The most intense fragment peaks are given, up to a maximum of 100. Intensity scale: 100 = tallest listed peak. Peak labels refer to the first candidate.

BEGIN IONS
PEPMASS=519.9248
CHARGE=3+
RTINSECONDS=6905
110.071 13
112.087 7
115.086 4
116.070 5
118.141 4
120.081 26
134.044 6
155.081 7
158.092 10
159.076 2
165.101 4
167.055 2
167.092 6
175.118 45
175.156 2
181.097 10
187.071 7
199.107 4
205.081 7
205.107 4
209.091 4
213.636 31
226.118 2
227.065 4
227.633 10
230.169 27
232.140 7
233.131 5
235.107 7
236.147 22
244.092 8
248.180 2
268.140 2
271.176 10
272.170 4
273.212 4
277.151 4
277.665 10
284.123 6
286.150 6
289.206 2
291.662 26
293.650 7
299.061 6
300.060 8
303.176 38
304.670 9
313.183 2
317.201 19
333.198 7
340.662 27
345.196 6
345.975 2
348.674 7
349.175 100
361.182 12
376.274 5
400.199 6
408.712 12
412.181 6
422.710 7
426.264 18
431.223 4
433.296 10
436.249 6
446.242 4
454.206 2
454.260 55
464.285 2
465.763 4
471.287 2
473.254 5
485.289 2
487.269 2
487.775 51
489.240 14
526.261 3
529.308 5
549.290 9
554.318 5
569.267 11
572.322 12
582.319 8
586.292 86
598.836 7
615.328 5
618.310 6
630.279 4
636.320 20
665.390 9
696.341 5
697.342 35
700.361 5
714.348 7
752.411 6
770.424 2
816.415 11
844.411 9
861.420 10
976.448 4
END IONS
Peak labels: 175.118 y1; 303.176 y2; 489.240 y4; 586.292 y5; 293.650 y5^2; 714.348 y6; 861.420 y7; 976.448 y8; 317.201 b1; 454.260 b2; 227.633 b2^2; 582.319 b3; 291.662 b3^2; 697.342 b4; 349.175 b4^2; 844.411 b5; 422.710 b5^2; 158.092 y1-17; 286.150 y2-17; 569.267 y5-17; 696.341 y6-18; 348.674 y6-18^2; 436.249 b2-18; 340.662 b4-17^2; 526.261 b7-18^2; 289.206 a1; 426.264 a2; 554.318 a3; 816.415 a5; 155.081 int(PG); 159.076 int(GE-28); 187.071 int(GE); 226.118 int(QP); 244.092 int(QD); 284.123 int(PGE); 412.181 int(QPGE); 110.071 Imm-H; 112.087 Imm-R-17; 120.081 Imm-F; 230.169 whole tag
Candidate sequences:
* (tmt)-SHQDFQPGEQR (0.99)
Calculated monoisotopic mass: 1556.7535 Da
Precursor error: -0.6 ppm
Backbone bonds with an ion: 9 of 10
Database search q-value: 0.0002
Protein match: EFHB C-terminal EF-hand domain-containing protein (CHLRE_18g749947v5, A0A2K3CNK8)
Residues: 169-179
Order not fixed by the main ion series: G8-E9

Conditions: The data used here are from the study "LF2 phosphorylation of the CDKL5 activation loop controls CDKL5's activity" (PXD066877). The sample was prepared from Chlamydomonas reinhardtii. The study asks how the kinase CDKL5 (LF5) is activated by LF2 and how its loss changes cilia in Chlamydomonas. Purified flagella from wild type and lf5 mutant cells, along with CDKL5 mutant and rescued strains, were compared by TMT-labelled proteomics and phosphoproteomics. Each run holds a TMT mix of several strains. The sample: method: TMT 6-plex, Q Exactive Plus. The digesting enzyme was trypsin. Fragmentation = HCD.